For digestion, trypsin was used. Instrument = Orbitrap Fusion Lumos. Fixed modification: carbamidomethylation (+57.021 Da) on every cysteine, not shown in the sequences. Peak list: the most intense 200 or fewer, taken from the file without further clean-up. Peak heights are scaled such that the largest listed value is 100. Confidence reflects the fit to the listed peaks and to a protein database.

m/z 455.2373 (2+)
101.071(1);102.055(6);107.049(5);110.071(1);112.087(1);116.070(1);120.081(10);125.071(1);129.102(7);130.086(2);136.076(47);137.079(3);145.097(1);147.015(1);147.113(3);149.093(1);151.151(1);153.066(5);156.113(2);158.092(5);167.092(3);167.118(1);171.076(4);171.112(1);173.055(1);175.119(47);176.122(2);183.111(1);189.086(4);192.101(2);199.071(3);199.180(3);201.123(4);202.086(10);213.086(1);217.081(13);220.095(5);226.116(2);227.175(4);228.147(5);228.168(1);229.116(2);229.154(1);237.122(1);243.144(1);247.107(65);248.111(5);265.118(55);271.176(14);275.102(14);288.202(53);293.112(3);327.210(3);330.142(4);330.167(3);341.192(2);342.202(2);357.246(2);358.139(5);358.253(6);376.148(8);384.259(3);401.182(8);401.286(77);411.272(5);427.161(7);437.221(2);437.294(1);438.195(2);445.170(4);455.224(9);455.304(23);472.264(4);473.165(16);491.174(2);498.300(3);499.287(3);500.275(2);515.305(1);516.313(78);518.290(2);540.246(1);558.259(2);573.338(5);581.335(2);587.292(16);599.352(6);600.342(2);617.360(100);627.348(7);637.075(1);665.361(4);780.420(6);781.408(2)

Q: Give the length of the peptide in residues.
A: The peptide has 7 residues.

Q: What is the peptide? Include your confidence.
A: EYTDIIR - 0.99

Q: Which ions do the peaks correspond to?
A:
102.055  a1+
112.087  Imm-R-NH3
136.076  Imm-Y
137.079  Imm-Y M+1
158.092  y1-NH3+
175.119  y1+
176.122  y1+ M+1
189.086  int. TD-CO
199.071  int. TD-H2O
199.180  int. II-CO
201.123  int. DI-CO
217.081  int. TD
227.175  int. II
229.116  int. DI
265.118  a2+
271.176  y2-NH3+
275.102  b2-H2O+
288.202  y2+
293.112  b2+
330.167  int. TDI
342.202  int. DII
376.148  b3-H2O+
384.259  y3-NH3+
401.286  y3+
491.174  b4-H2O+
498.300  y4-H2O+
499.287  y4-NH3+
516.313  y4+
599.352  y5-H2O+
617.360  y5+
780.420  y6+

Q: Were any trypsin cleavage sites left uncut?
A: The peptide contains none.

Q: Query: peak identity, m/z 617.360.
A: The ion y5+ gives the peak at m/z 617.360; it corresponds to the last 5 residues (TDIIR), charge 1+.